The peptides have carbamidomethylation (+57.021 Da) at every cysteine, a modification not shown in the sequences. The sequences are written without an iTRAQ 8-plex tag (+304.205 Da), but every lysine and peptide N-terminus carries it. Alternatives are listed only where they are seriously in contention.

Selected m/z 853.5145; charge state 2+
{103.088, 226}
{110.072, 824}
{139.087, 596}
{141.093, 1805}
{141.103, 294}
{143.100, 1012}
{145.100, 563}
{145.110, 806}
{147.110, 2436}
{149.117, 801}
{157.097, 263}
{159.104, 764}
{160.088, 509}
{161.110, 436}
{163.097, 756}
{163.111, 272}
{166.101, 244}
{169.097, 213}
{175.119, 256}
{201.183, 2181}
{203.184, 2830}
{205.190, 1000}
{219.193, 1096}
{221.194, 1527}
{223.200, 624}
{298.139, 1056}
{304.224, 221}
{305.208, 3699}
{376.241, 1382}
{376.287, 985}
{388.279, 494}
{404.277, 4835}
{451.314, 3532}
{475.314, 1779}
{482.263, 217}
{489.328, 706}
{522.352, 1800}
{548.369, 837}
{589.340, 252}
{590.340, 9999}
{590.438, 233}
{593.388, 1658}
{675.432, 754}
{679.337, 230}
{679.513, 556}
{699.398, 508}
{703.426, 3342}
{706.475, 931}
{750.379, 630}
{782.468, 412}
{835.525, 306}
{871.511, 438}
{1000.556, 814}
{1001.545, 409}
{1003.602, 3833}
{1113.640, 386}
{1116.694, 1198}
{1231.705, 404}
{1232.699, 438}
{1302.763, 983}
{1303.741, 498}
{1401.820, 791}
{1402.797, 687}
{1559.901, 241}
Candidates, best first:
* VADIPAEIAAK (almost certain)
Chemical formula: C63[13C]14H132N18[15N]2O22; Mass error: -5.3 ppm; Matched intensity: 59%; Cleavages seen: 9 of 10; Protein match: Elongation factor Ts (tsf, B0JTL3); Position in protein: 113-123; Species: Microcystis aeruginosa; Measured neutral mass: 1705.014 Da; Stretches of unproven order: P5-A6
Ions assigned:
141.103 int(PA-28)
169.097 int(PA)
298.139 int(PAE)
305.208 intact tag
376.287 a1
404.277 b1
451.314 y1
475.314 b2
522.352 y2
590.340 b3
593.388 y3
675.432 a4
703.426 b4
706.475 y4
782.468 b5-18
835.525 y5
871.511 b6
1000.556 b7
1003.602 y7
1113.640 b8
1116.694 y8
1231.705 y9
1232.699 y9 M+1
1302.763 y10

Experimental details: Origin (species): Microcystis aeruginosa. Sample details: strain: FACHB-905; material: cells; medium: BG-11 with varied phosphorus; time: 7 days; mixed conditions: phosphorus 5.4 mg/L (2 replicates), 0.054 mg/L (3 replicates), 0 mg/L (3 replicates); fraction: SCX fraction 10. Proteins were subjected to digestion with trypsin. Tandem mass spectra were obtained on Q Exactive HF by means of HCD fragmentation.